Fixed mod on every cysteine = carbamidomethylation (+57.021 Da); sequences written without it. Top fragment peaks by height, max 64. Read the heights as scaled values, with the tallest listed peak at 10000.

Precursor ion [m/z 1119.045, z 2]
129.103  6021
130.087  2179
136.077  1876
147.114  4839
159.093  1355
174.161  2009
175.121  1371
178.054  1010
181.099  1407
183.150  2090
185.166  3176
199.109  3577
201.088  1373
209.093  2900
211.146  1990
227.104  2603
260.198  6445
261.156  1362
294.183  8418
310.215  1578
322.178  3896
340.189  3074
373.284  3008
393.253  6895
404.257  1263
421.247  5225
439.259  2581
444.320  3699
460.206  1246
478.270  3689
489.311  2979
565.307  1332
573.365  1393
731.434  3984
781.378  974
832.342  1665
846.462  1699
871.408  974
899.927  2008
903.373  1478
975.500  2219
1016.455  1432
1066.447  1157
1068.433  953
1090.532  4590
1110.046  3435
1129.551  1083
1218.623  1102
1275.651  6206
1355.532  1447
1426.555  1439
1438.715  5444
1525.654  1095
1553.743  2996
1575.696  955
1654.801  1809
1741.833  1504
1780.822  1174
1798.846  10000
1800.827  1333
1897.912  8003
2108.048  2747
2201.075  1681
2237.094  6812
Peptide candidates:
  EPIVGSTDYGKDEDSAEALLK: 99%
Bond coverage: 19 of 20
From protein: Spectrin alpha chain, non-erythrocytic 1 (SPTAN1, Q13813)
Organism: Homo sapiens
Order not fixed by the main ion series: S15-A16
Fragment annotation:
129.103  6021 "y1-H2O+"
130.087  2179 "y1-NH3+"
136.077  1876 "imm(Y)"
147.114  4839 "y1+"
159.093  1355 "?"
174.161  2009 "?"
175.121  1371 "?"
178.054  1010 "?"
181.099  1407 "?"
183.150  2090 "internal PI-CO"
185.166  3176 "?"
199.109  3577 "a2+"
201.088  1373 "internal AE"
209.093  2900 "b2-H2O+"
211.146  1990 "internal PI"
227.104  2603 "b2+"
260.198  6445 "y2+"
261.156  1362 "?"
294.183  8418 "?"
310.215  1578 "internal PIV"
322.178  3896 "b3-H2O+"
340.189  3074 "b3+"
373.284  3008 "y3+"
393.253  6895 "?"
404.257  1263 "?"
421.247  5225 "b4-H2O+"
439.259  2581 "b4+"
444.320  3699 "y4+"
460.206  1246 "?"
478.270  3689 "b5-H2O+"
489.311  2979 "?"
565.307  1332 "b6-H2O+"
573.365  1393 "y5+"
731.434  3984 "y7+"
781.378  974 "b8-H2O+"
832.342  1665 "?"
846.462  1699 "y8+"
871.408  974 "y16++"
899.927  2008 "y17++"
903.373  1478 "?"
975.500  2219 "y9+"
1016.455  1432 "?"
1066.447  1157 "?"
1068.433  953 "?"
1090.532  4590 "y10+"
1110.046  3435 "parent-H2O++"
1129.551  1083 "b11-H2O+"
1218.623  1102 "y11+"
1275.651  6206 "y12+"
1355.532  1447 "?"
1426.555  1439 "?"
1438.715  5444 "y13+"
1525.654  1095 "?"
1553.743  2996 "y14+"
1575.696  955 "b15-H2O+"
1654.801  1809 "y15+"
1741.833  1504 "y16+"
1780.822  1174 "y17-H2O+"
1798.846  10000 "y17+"
1800.827  1333 "?"
1897.912  8003 "y18+"
2108.048  2747 "y20+"
2201.075  1681 "?"
2237.094  6812 "parent+"

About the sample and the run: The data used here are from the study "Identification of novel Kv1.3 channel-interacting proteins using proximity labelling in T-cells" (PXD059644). In terms of species, the sample is from Homo sapiens. The protease used was trypsin. MS instrument: Q Exactive. Where isotope peaks gave a fragment's charge, it was converted to its singly charged m/z.